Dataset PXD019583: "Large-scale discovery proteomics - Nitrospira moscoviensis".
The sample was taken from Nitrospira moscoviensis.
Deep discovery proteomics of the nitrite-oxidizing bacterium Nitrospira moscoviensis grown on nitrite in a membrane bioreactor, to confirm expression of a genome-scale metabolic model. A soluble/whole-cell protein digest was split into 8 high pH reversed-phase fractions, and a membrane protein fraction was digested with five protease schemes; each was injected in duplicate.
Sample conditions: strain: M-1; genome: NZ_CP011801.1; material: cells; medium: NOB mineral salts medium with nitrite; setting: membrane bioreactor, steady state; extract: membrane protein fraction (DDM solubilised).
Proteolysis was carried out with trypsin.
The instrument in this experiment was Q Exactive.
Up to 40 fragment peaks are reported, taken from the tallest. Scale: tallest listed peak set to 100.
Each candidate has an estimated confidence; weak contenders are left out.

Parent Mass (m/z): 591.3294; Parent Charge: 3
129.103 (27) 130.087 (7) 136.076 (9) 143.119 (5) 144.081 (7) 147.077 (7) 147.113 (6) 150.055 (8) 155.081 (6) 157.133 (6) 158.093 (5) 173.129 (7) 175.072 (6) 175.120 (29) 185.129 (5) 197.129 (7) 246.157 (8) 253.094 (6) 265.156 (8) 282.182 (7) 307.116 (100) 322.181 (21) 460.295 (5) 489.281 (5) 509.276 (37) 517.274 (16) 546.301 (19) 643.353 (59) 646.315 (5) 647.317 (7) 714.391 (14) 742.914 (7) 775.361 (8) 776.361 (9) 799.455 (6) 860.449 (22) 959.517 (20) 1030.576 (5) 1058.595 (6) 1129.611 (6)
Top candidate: SSLSSRIEVVAPGVNTR
Confidence: high, 99%
Alternatives: n/a
Mods: none
Formula: C74H130N24O26
Explained intensity: 42%
Cleavages seen: 9 of 16
Protein's organism: Nitrospira moscoviensis
Observed mass: 1770.966 Da
Ions assigned:
ion	m/z
a2	147.08
int. PG	155.08
y1-NH3	158.09
b2	175.07
y1	175.12
y6(2+)	322.18
y4	489.28
y5	546.30
y6	643.35
y7	714.39
y14(2+)	742.91
y15(2+)	799.46
b8	860.45
b9	959.52
b10	1058.60